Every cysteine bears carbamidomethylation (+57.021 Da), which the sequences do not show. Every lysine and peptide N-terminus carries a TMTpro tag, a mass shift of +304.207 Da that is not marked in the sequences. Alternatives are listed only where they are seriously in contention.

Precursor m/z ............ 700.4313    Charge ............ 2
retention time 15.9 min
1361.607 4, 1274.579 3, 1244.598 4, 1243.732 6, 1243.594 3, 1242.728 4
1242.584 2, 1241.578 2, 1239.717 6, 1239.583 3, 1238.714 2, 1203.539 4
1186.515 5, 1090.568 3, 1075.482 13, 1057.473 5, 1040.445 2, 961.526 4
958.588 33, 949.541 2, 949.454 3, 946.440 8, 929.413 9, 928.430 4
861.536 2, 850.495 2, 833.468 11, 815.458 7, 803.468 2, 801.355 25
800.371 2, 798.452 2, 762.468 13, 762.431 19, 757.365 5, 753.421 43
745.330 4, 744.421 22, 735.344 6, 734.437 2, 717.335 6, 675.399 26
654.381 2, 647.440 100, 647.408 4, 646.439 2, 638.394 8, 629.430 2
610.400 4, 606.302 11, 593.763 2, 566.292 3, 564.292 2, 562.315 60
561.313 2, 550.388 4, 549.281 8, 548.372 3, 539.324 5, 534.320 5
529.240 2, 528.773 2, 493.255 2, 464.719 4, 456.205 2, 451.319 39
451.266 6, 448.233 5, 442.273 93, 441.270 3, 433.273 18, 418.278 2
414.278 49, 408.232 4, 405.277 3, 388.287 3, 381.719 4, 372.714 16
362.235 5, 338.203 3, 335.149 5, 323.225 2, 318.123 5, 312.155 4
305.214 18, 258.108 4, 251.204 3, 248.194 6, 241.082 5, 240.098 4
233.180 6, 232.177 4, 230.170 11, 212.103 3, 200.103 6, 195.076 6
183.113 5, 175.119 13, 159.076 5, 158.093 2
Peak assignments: {"tag ion": 305.21, "internal-PVD": 312.16, "a1": 414.28, "b1": 442.27, "y1": 451.32, "b2": 539.32, "y2": 550.39, "a3": 610.40, "y3-H2O": 629.43, "b3": 638.39, "y3": 647.44, "b4": 753.42, "y4": 762.47, "y5": 861.54, "b6": 949.54, "y6": 958.59}
Possible peptides:
1. HPVDPVK: firm, 98%
Modifications: only the fixed ones
Calculated monoisotopic mass: 1398.8480 Da
Precursor error: +0.0 ppm
Explained intensity: 45%

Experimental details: The biological material was derived from Rattus norvegicus. Conditions of this sample: material: whole brain. Peptides were produced with trypsin as the protease. The fragmentation method was HCD, and the measurements were made on Orbitrap Fusion.